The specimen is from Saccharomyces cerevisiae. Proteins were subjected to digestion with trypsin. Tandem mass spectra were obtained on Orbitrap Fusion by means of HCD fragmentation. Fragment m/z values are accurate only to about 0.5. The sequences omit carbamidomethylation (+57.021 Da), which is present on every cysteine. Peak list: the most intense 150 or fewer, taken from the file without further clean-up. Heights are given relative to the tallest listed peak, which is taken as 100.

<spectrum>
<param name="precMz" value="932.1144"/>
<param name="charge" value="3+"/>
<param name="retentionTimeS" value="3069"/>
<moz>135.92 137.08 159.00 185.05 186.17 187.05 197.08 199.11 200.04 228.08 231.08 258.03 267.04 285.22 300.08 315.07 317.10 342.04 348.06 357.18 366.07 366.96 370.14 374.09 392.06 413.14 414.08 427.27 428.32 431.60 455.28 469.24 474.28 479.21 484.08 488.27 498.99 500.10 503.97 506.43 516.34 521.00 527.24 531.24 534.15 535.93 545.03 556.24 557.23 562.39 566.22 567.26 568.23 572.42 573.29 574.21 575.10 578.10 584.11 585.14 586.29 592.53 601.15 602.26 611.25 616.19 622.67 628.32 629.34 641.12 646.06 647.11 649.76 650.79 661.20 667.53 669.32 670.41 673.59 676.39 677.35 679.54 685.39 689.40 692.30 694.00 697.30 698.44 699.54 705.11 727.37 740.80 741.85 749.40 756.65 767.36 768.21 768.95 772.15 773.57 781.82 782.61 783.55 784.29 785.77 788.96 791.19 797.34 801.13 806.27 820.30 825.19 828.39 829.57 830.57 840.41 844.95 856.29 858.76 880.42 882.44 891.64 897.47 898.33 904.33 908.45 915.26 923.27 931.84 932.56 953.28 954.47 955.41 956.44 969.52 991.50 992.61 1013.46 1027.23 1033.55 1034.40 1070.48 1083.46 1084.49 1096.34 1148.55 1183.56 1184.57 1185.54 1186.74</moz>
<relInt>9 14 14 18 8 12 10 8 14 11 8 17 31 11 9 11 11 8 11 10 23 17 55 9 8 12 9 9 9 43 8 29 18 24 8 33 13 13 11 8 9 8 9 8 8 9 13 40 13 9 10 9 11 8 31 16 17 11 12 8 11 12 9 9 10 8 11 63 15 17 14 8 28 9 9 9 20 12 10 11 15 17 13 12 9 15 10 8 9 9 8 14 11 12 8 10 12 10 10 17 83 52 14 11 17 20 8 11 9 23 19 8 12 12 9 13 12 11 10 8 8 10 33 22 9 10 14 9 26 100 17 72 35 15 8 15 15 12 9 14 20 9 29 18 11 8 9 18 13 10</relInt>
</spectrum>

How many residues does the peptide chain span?
The peptide is 27 residues long.

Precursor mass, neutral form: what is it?
Mass (neutral) 2793.321 Da, computed as (m/z − 1.00728) × 3.

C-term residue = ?
It is arginine (R).

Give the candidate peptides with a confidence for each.
EHVLSMSNDGLDAQLTEGGGNLSVGQR[Label:13C(6)15N(4)]
Probability correct: 99%
Also possible: none in contention

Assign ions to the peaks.
y10: 954.47
y3: 370.14
y5: 556.24
y10 iso1: 955.41
y9: 897.47
b2: 267.04
y4: 469.24
y11: 1083.46
b12++ or y13++: 649.76
b4: 479.21
b3: 366.07
y16++ or b15++: 806.27
y6: 669.32
y11 iso1: 1084.49
y12: 1184.57
y1: 185.05
y8: 840.41
b13++: 685.39
y5 iso1: 557.23
y12 iso1: 1185.54
b9: 1013.46
b7: 784.29
b5: 566.22
y18++: 891.64
b6: 697.30
b10: 1070.48
b11: 1183.56